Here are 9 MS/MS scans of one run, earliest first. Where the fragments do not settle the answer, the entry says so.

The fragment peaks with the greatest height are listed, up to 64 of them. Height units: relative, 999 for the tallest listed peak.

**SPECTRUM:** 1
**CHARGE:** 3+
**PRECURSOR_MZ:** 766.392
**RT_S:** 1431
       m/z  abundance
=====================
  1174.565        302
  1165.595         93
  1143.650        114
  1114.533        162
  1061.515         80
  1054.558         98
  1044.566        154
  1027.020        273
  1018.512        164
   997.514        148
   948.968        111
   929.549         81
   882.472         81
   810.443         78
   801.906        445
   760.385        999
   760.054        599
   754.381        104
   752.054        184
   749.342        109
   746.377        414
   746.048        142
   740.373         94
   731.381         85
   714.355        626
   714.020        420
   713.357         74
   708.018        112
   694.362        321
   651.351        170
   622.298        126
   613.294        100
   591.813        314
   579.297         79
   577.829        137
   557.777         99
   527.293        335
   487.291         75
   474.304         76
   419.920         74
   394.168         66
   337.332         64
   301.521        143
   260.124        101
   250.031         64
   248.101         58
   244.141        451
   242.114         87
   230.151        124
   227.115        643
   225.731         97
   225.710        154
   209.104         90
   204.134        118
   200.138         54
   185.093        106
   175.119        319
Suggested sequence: not identified

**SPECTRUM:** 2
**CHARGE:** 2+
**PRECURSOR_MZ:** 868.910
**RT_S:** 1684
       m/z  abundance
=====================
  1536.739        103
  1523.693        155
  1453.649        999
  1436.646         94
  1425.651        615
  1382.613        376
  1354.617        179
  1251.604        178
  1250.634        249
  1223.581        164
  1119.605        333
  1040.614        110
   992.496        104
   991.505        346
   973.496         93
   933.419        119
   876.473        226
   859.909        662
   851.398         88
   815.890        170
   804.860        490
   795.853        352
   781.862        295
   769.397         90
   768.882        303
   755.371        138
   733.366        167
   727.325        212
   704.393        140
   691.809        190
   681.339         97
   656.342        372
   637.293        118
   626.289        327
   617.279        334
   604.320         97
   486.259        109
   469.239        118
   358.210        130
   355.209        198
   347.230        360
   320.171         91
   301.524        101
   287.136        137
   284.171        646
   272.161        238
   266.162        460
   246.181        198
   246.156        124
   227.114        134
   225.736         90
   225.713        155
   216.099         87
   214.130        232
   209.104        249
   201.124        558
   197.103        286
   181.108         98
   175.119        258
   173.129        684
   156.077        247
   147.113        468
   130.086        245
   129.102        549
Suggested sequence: GRPGWHLEC(cam)SAMAHK (75%)
Fragment annotation:
y1 147.11
y2 284.17
y3 355.21
y13 1523.69
b2 214.13
b11 2+ 626.29
b12 1382.61
b12 2+ 691.81
b13 1453.65
b13 2+ 727.33
b14 2+ 795.85
y1-H2O 129.10
y1-NH3 130.09
y2-H2O 266.16
b2-NH3 197.10
b11-H2O 2+ 617.28
a12 1354.62
a13 1425.65
p-H2O 2+ 859.91

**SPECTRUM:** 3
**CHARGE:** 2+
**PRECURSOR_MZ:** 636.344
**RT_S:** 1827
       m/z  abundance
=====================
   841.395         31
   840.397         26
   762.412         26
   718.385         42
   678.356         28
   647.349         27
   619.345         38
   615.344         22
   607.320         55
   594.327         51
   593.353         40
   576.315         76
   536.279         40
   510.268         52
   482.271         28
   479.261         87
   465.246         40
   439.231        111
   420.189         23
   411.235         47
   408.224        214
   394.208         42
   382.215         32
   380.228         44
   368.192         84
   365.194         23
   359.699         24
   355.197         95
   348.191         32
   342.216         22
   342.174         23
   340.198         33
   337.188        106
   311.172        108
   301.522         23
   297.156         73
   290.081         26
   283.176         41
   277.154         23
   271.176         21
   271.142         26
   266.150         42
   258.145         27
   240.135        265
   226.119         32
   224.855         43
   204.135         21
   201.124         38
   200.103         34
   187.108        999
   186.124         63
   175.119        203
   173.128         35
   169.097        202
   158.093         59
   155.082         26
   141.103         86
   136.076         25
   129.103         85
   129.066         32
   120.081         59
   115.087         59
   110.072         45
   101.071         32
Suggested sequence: not identified

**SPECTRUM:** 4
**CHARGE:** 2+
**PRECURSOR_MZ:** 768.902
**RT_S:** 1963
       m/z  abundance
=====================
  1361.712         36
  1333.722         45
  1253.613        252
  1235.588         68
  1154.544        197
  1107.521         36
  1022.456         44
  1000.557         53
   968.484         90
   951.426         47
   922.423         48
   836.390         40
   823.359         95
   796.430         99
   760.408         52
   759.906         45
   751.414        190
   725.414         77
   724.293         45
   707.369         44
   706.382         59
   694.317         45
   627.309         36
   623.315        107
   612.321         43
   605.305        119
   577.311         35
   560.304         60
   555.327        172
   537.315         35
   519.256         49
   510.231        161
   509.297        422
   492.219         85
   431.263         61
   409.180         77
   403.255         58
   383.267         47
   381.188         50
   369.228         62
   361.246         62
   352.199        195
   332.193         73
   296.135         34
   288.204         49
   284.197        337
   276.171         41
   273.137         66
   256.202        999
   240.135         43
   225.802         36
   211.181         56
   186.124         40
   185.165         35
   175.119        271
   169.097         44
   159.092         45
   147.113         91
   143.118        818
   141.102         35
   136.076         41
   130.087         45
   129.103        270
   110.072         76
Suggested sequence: unknown

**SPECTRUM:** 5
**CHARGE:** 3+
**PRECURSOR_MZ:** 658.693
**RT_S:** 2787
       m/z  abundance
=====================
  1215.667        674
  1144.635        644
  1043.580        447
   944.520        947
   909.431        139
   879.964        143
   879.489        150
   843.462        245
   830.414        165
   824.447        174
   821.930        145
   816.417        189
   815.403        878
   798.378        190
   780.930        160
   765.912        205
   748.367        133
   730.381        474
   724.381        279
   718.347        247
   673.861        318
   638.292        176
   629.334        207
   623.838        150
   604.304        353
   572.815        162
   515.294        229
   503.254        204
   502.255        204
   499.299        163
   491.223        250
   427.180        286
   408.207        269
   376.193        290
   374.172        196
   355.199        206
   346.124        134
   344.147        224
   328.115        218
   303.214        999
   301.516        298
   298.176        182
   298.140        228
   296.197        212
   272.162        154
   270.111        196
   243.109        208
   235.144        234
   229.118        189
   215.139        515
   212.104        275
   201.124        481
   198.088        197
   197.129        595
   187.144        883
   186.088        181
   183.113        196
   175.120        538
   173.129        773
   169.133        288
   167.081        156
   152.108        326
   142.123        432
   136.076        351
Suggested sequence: no reliable match

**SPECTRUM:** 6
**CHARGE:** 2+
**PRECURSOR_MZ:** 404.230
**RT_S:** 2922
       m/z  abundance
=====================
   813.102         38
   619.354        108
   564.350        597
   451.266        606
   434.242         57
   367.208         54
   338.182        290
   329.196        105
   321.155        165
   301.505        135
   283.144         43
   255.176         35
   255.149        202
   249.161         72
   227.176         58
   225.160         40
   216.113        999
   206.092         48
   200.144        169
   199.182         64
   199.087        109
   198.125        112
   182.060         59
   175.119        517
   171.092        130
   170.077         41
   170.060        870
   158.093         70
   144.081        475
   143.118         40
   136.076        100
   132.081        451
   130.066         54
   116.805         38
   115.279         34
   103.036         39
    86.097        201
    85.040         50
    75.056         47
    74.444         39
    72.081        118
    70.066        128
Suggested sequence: none found

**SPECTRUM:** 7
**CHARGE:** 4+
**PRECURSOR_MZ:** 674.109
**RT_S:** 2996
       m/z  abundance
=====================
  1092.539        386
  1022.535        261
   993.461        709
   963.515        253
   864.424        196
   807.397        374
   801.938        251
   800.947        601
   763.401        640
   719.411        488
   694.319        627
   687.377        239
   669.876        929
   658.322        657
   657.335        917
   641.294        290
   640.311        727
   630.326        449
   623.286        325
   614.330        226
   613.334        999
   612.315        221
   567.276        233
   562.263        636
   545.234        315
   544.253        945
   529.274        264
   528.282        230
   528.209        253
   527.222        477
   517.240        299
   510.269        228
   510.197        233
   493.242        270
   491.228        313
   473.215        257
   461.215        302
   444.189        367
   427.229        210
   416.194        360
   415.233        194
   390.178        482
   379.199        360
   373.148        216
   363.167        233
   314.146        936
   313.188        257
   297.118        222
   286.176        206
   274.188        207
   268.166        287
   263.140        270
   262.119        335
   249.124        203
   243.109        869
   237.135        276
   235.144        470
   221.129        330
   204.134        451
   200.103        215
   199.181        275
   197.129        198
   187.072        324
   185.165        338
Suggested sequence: no peptide assigned

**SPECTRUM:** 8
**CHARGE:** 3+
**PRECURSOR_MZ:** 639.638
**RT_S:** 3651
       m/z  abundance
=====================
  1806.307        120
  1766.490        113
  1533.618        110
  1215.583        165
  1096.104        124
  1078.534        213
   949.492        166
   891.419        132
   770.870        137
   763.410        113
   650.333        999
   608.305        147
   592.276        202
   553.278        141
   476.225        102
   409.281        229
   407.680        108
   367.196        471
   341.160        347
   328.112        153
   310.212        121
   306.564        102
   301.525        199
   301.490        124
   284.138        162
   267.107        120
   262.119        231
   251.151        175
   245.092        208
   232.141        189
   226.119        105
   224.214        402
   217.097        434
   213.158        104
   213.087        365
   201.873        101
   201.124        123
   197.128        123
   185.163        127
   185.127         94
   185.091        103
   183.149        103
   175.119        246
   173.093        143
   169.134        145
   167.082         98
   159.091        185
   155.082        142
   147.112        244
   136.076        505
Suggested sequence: unidentified

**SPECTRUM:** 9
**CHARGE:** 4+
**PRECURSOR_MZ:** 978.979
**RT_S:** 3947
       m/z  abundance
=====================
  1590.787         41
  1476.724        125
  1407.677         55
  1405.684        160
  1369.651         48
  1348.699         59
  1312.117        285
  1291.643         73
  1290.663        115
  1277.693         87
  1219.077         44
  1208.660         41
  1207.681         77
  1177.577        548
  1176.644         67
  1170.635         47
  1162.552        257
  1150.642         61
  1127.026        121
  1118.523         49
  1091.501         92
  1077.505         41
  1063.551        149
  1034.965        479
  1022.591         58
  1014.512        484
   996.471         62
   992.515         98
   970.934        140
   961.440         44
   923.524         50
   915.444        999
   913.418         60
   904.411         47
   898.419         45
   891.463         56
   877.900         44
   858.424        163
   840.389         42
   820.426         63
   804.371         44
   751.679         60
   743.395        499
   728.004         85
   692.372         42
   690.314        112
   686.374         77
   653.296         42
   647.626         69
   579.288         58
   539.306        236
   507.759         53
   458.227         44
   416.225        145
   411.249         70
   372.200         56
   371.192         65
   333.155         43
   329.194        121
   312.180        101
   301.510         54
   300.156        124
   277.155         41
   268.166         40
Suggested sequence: no peptide assigned

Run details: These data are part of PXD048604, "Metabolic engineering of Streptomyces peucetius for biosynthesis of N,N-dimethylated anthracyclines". The biological source of the sample is Streptomyces peucetius subsp. caesius. Digest: trypsin. The fragmentation method was HCD, and the measurements were made on Q Exactive HF.